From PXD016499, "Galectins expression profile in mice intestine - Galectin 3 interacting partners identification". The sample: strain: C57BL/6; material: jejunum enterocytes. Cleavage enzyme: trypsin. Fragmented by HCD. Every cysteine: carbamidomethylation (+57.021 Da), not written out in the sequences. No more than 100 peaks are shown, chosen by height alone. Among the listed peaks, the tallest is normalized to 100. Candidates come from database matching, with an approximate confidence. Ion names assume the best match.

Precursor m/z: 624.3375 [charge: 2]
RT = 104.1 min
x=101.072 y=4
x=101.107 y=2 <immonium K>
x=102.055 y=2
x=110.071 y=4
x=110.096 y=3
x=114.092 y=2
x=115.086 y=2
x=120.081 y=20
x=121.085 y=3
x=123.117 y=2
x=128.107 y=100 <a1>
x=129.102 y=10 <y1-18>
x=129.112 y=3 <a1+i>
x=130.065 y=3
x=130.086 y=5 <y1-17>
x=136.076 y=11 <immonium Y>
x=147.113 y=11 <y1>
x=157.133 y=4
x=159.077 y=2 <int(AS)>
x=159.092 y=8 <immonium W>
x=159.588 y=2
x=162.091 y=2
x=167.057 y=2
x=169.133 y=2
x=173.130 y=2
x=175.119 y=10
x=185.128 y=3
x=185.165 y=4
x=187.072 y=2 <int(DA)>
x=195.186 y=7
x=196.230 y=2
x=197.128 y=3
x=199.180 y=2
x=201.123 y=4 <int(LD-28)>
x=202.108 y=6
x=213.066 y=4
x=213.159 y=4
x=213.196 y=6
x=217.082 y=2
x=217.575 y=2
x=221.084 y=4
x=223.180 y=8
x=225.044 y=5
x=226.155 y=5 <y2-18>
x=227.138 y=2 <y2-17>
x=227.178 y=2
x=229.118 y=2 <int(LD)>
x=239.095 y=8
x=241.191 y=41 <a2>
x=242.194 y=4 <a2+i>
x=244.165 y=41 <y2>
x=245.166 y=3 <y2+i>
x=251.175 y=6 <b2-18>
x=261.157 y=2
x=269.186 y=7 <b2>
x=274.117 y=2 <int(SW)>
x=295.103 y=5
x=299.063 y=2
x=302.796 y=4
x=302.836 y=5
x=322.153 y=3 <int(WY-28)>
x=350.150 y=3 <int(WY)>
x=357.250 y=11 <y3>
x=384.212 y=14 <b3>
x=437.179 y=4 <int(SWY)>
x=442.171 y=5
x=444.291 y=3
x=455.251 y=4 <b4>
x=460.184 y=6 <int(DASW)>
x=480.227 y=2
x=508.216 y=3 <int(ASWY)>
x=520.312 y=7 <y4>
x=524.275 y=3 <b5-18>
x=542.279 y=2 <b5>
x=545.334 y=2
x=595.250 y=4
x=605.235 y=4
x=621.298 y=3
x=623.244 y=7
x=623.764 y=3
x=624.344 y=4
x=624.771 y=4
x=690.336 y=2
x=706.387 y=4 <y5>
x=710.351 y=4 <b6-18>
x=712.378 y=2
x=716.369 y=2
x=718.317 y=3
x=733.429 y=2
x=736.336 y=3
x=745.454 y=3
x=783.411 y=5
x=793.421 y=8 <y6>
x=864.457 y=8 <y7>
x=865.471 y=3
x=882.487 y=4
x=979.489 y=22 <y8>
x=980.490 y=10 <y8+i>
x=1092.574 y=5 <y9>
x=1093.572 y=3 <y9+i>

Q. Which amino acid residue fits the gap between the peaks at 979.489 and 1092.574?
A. The gap amounts to 113.085; the matching residue is leucine or isoleucine (L/I) at residue mass 113.084.

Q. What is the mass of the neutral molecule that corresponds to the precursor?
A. Using (m/z − 1.00728) × 2, the mass is 1246.660 Da.

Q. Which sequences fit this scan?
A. [Acetyl]-LLDASWYLPK (fairly high)

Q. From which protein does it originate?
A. 3-mercaptopyruvate sulfurtransferase (Mpst, Q99J99), residues 31 to 40.